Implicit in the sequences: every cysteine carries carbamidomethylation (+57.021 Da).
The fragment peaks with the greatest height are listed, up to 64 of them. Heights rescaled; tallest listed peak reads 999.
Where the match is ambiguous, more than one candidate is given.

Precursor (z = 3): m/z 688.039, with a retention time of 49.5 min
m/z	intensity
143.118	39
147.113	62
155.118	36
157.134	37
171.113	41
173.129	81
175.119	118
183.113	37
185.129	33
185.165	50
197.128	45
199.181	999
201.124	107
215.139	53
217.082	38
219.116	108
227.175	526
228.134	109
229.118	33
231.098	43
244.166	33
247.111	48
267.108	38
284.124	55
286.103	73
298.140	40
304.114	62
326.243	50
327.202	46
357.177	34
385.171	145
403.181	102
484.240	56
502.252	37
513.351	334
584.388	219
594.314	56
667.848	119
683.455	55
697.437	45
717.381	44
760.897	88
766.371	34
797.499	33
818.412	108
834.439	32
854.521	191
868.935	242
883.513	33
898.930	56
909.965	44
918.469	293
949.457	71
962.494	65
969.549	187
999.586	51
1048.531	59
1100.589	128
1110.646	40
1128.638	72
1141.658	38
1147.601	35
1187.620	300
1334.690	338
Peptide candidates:
  LIVTDSVFSMDGNVAPLRK | near certain
Formula: C91H152N24O28S | Monoisotopic mass: 2061.0929 Da | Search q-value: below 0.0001 | Protein: 8-amino-7-oxononanoate synthase (bioF, Q0KF88) | Residues: 179-197 | Observed mass: 2061.095 Da | Residues the ladder does not order: P16-R18
Fragment annotation:
m/z 143.118: int. VA-CO
m/z 147.113: y1+
m/z 171.113: int. VA
m/z 173.129: int. VT-CO
m/z 183.113: int. VT-H2O
m/z 199.181: a2+
m/z 201.124: int. VT
m/z 217.082: int. TD
m/z 227.175: b2+
m/z 286.103: int. TDS-H2O
m/z 304.114: int. TDS
m/z 326.243: b3+
m/z 403.181: int. VTDS
m/z 513.351: y4+
m/z 584.388: y5+
m/z 594.314: y11++
m/z 667.848: y12++
m/z 683.455: y6+
m/z 717.381: y13++
m/z 760.897: y14++
m/z 797.499: y7+
m/z 818.412: y15++
m/z 854.521: y8+
m/z 868.935: y16++
m/z 918.469: y17++
m/z 969.549: y9+
m/z 1100.589: y10+
m/z 1187.620: y11+
m/z 1334.690: y12+

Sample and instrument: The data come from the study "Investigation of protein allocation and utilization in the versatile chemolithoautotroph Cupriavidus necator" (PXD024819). Organism(s): Cupriavidus necator H16. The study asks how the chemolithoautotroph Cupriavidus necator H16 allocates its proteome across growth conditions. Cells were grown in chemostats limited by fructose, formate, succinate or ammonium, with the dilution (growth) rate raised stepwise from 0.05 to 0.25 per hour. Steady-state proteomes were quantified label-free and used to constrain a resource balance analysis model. Protease for the digest: trypsin. Mass spectrometer Q Exactive HF, fragmentation HCD.